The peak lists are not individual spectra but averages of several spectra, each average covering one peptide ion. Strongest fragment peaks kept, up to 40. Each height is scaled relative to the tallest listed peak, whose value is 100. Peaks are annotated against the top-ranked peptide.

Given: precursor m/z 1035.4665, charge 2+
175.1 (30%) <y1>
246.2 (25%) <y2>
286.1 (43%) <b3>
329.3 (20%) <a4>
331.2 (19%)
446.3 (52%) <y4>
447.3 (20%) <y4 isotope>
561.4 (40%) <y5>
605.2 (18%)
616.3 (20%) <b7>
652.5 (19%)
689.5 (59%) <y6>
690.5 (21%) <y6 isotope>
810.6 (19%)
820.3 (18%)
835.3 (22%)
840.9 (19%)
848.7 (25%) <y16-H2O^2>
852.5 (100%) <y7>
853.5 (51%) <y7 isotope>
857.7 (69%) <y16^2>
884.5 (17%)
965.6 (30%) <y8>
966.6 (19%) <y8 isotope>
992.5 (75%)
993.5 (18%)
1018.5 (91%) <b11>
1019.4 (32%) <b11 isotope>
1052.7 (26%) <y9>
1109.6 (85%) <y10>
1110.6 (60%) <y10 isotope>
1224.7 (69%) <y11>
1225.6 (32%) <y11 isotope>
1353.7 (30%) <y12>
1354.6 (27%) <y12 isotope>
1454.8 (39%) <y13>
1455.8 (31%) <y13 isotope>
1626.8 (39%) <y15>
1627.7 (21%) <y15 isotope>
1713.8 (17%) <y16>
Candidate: LGDASGDTEDGSIYQDSLAR
Conf.: 99%
PTMs: none
Chemical formula: C84H132N24O37
Backbone bonds with an ion: 15 of 19
Order not fixed by the main ion series: L1-D3, G6-D7, S17-L18

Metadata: The material is from Zea mays. Which fragmentation method? HCD. Fragment m/z values are accurate only to about 0.5.